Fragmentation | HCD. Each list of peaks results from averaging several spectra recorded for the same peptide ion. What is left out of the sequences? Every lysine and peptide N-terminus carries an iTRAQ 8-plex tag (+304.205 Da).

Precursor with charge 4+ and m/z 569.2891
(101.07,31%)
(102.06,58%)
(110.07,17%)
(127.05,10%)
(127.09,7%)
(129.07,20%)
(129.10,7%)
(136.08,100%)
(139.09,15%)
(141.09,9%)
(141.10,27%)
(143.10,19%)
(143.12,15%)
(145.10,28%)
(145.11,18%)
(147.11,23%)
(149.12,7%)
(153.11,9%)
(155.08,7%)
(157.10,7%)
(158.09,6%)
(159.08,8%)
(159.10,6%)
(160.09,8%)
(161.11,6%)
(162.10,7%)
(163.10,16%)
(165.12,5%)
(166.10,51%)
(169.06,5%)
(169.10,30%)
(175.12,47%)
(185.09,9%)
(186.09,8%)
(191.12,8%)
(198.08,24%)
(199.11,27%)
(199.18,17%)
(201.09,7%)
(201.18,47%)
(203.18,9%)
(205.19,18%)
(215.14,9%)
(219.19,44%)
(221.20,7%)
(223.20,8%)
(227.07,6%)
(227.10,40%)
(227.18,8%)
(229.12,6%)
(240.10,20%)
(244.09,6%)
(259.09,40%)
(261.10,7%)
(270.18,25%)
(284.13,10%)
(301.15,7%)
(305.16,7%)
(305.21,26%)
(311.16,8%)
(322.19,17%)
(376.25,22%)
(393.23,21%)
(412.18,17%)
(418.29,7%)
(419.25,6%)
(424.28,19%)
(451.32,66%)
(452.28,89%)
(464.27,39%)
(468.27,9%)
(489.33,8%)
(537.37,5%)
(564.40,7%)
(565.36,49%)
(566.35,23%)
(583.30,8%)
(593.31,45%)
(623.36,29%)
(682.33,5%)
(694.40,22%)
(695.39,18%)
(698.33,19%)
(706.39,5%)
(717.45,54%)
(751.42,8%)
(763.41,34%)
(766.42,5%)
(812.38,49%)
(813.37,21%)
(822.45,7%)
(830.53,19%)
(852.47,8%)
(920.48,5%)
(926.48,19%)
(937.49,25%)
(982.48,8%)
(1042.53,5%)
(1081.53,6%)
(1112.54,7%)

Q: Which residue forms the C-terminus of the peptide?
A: R = arginine.

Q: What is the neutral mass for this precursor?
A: The value is 2273.127 Da, the product of (m/z − 1.00728) and 4.

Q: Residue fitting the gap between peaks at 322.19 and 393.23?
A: Gap of 71.04 observed, consistent with residue mass 71.04 for alanine (A).

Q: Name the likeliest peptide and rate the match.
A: {"FIEQDPEGQYGLEAAFR": "99%"}

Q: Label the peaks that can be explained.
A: 101.07 (imm. Q), 102.06 (imm. E), 136.08 (imm. Y), 158.09 (y1-NH3), 175.12 (y1), 284.13 (int. PEG), 305.16 (y2-NH3), 305.21 (intact tag), 322.19 (y2), 393.23 (y3), 412.18 (int. PEGQ), 424.28 (a1), 452.28 (b1), 464.27 (y4), 537.37 (a2), 565.36 (b2), 593.31 (y5), 694.40 (b3), 706.39 (y6), 763.41 (y7), 822.45 (b4), 920.48 (b5-NH3), 926.48 (y8), 937.49 (b5)

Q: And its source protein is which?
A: DNA-directed RNA polymerase subunit beta (rpoB, P0A8V2), residues 38 to 54.